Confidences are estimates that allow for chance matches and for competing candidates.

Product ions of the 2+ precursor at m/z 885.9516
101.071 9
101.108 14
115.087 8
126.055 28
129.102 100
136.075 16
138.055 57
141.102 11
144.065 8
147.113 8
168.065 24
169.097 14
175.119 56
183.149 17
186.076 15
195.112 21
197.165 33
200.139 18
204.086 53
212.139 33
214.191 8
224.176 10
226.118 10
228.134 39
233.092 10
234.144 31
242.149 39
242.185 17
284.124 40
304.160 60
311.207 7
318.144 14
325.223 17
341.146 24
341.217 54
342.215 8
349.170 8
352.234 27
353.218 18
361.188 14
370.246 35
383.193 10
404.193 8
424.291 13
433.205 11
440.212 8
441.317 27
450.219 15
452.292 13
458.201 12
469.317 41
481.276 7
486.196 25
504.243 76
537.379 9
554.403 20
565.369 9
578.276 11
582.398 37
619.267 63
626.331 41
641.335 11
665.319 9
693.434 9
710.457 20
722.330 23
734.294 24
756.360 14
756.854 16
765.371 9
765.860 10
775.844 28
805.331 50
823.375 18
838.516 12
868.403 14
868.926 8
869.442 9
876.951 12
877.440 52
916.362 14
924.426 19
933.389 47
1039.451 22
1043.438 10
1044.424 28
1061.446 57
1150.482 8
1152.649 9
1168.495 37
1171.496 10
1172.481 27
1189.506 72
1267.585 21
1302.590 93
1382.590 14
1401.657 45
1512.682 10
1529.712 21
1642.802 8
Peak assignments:
* 175.119 = y1
* 304.160 = y2
* 433.205 = y3
* 504.243 = y4
* 619.267 = y5
* 734.294 = y6
* 805.331 = y7
* 933.389 = y8
* 1061.446 = y9
* 1189.506 = y10
* 1302.590 = y11
* 1401.657 = y12
* 1529.712 = y13
* 765.371 = y13++
* 1642.802 = y14
* 242.185 = b2
* 370.246 = b3
* 469.317 = b4
* 582.398 = b5
* 710.457 = b6
* 838.516 = b7
* 1152.649 = b10
* 916.362 = y8-NH3
* 1043.438 = y9-H2O
* 1044.424 = y9-NH3
* 1171.496 = y10-H2O
* 1172.481 = y10-NH3
* 1512.682 = y13-NH3
* 756.360 = y13-H2O++
* 756.854 = y13-NH3++
* 224.176 = b2-H2O
* 352.234 = b3-H2O
* 353.218 = b3-NH3
* 452.292 = b4-NH3
* 565.369 = b5-NH3
* 693.434 = b6-NH3
* 101.108 = a1
* 214.191 = a2
* 441.317 = a4
* 554.403 = a5
* 876.951 = parent-H2O++
* 877.440 = parent-NH3++
* 200.139 = internal QV-CO
* 228.134 = internal QV
* 242.149 = internal IQ
* 341.217 = internal IQV
* 101.071 = imm. Q
Assignment: KIQVLQQQADDAEER
Conf.: firm, 99%
Modifications: none
Chemical formula: C73H123N23O28
Calculated mass: 1769.8908 Da
Bond coverage: 14 of 14
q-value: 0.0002
Order taken from the database: none

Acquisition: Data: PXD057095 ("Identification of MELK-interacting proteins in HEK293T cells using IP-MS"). Biological source: Homo sapiens. Recorded for this sample: strain: HEK293T; material: cell lysate; extract: anti-FLAG immunoprecipitate, 3×FLAG peptide eluate; time: 48 h after transfection. The proteins were cleaved with trypsin. Instrument: Q Exactive HF (fragmentation by HCD).